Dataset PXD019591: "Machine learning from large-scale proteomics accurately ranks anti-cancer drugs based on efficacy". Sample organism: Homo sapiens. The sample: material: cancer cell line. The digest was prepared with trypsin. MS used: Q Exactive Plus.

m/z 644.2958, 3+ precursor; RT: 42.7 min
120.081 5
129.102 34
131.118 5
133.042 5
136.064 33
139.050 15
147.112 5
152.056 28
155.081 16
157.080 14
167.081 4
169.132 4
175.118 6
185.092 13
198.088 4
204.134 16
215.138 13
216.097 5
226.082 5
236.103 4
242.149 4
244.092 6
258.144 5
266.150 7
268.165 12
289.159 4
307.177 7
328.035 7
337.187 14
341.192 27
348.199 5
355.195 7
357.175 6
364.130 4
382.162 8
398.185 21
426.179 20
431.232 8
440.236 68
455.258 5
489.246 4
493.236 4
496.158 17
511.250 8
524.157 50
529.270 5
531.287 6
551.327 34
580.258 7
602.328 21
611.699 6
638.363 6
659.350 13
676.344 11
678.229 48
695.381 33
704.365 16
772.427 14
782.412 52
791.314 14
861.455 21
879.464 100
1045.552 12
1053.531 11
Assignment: C(+57.02)S(+79.97)PVPGLSSSPSGSPLHGK, probability 0.99
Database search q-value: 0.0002; Protein: BCAS3 microtubule associated cell migration factor (BCAS3, Q9H6U6); Protein positions: 479-497; Species: Homo sapiens; Neutral mass: 1929.866 Da
Peak identities:
- y1, 147.11
- y2, 204.13
- y3, 341.19
- y5, 551.33
- y6, 638.36
- y7, 695.38
- y8, 782.41
- y9, 879.46
- y9^2, 440.24
- y11, 1053.53
- y15^2, 704.37
- b2, 328.04
- b4, 524.16
- b6, 678.23
- b7, 791.31
- y1-H2O, 129.10
- y9-H2O, 861.46
- y9-H2O^2, 431.23
- b4-H3PO4, 426.18
- b6-H3PO4, 580.26
- a1, 133.04
- a4, 496.16
- int PG, 155.08
- int SP-H2O, 167.08
- int SP, 185.09
- int GLS, 258.14
- int PGL, 268.17
- int PLH, 348.20
- int PGLS, 355.20